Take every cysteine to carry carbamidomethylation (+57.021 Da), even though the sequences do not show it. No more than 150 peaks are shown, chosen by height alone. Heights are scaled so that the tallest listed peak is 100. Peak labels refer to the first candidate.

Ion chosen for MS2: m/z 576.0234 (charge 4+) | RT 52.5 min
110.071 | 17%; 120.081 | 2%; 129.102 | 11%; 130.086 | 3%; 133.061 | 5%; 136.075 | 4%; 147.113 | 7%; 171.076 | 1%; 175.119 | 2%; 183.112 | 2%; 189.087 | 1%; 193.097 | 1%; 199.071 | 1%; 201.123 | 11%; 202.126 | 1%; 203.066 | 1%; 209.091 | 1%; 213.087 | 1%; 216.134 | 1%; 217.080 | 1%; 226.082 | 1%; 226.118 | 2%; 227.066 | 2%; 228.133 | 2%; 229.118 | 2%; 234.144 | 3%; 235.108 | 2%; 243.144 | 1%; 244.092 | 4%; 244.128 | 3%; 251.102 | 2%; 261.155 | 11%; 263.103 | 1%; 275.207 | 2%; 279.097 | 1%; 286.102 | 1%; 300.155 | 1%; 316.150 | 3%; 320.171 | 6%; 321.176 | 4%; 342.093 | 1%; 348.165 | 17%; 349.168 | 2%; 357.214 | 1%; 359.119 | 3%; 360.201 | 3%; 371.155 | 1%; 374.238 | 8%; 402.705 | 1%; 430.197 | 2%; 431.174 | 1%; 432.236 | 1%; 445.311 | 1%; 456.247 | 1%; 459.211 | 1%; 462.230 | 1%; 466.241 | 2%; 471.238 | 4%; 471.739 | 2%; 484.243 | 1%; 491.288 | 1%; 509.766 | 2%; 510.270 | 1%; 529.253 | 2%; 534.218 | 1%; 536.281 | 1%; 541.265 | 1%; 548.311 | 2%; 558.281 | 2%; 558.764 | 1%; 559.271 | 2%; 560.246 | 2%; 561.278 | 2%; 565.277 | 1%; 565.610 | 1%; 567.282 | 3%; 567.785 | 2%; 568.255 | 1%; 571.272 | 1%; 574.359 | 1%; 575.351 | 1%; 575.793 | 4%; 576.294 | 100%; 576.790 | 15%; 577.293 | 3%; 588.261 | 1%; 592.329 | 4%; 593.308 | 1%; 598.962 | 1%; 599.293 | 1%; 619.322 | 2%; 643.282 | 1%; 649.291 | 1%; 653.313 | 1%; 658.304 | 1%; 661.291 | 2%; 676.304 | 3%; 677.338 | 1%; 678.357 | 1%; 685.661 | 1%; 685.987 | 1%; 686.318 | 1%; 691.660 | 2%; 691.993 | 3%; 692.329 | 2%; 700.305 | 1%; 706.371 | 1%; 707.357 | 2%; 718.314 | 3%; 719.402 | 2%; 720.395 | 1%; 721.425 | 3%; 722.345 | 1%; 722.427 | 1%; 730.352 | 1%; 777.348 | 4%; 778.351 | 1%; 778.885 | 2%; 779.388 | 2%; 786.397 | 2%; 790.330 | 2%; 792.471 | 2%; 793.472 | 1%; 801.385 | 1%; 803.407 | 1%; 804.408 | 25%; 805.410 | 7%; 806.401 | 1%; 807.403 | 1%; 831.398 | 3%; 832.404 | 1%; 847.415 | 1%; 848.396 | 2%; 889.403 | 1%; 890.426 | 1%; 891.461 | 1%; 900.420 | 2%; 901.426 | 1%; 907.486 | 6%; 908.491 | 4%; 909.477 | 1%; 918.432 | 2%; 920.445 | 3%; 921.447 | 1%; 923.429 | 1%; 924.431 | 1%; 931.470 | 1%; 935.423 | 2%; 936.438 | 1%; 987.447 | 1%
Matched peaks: 147.11: y1 | 548.31: y5 | 806.40: y7 | 920.45: y8 | 529.25: y9(2+) | 593.31: y10(2+) | 722.35: y12(2+) | 778.89: y13(2+) | 847.42: y14(2+) | 565.28: y14(3+) | 598.96: y15(3+) | 653.31: y16(3+) | 691.66: y17(3+) | 229.12: b2 | 987.45: b8 | 129.10: y1-18 | 130.09: y1-17 | 201.12: a2 | 316.15: a3 | 110.07: immonium H | 136.08: immonium Y | 202.13: a2+i | 565.61: y14(3+)+i | 599.29: y15(3+)+i | 691.99: y17(3+)+i | 692.33: y17(3+)+2i | 779.39: y13(2+)+i | 807.40: y7+i | 921.45: y8+i
Call: DLDYTHLEEKHNEESASRK
Assignment confidence: confident, 98%
Not ruled out: nothing close
Elemental formula: C96H149N29O37 | Monoisotopic mass: 2300.0669 Da | Intensity explained: 19% | Neutral mass: 2300.064 Da | Order not shown by the fragments: D1-L2, S15-R18
Likely co-fragmented peptide: ESSATDEAWR, charge 2, m/z 576.25; its peaks: 175.12: y1 | 217.08: b2 | 432.24: y3 | 561.28: y4 | 676.30: y5 | 777.35: y6 | 935.42: y8

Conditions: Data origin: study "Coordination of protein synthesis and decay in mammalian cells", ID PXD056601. Source species: Mus musculus. The study asks how changes in global protein synthesis rates alter protein degradation and dilution rates in mammalian cells. It combines live-cell imaging and modelling with label-free proteomics of mouse fibroblasts (NIH/3T3) and mouse embryonic stem cells (CGR8) treated with cycloheximide or DMSO vehicle. Proteins were digested with trypsin. The instrument was Orbitrap Exploris 480, and the fragmentation method was HCD.